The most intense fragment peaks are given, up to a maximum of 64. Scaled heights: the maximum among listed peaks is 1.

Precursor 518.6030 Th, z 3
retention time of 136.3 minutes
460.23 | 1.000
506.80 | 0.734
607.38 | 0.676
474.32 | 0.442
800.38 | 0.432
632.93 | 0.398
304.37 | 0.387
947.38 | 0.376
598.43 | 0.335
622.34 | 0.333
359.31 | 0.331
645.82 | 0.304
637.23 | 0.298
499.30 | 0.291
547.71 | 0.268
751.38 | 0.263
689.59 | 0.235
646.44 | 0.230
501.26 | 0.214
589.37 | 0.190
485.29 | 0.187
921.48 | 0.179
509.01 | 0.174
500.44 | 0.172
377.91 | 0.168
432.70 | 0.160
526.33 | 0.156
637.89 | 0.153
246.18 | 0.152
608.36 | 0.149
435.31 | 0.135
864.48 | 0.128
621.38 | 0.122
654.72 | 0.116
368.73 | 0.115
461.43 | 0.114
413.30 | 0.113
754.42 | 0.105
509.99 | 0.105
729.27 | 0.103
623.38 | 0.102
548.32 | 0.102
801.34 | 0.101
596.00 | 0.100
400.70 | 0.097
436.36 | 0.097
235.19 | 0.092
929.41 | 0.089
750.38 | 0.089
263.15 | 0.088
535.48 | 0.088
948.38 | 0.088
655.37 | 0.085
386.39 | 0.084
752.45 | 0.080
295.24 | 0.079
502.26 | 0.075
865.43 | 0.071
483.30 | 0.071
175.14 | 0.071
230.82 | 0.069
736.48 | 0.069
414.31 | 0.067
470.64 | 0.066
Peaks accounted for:
175.14 → y(1)
246.18 → y(2)
359.31 → y(3)
460.23 → y(4)
230.82 → y(4)^2
607.38 → y(5)
304.37 → y(5)^2
754.42 → y(6)
377.91 → y(6)^2
413.30 → y(7)^2
470.64 → y(8)^2
535.48 → y(9)^2
485.29 → b(5)
729.27 → b(7)
800.38 → b(8)
400.70 → b(8)^2
947.38 → b(9)
474.32 → b(9)^2
547.71 → b(10)^2
598.43 → b(11)^2
736.48 → y(6)-H2O
929.41 → b(9)-H2O
645.82 → b(12)-H2O^2
589.37 → y(5)-H2O or b(11)-H2O^2
608.36 → y(5) 13C
801.34 → b(8) 13C
948.38 → b(9) 13C
Likeliest peptide: ASINVEDAFFTLAR 0.99
Modifications: none | Elemental formula: C70H108N18O22 | Theoretical neutral mass: 1552.7886 Da | Intensity explained: 51% | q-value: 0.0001 | Precursor neutral mass: 1552.787 Da | Residues whose order the peaks leave open: A1-V5

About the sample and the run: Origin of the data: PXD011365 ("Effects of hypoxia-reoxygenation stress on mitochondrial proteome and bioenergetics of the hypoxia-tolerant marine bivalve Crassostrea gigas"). Species: Magallana gigas. Experimental condition: material: gill mitochondria; extract: phosphoprotein-enriched mitochondrial proteins. For digestion, trypsin was used. Ion dissociation was performed by CID. Fragment masses are of low resolution, good to about 0.5 m/z.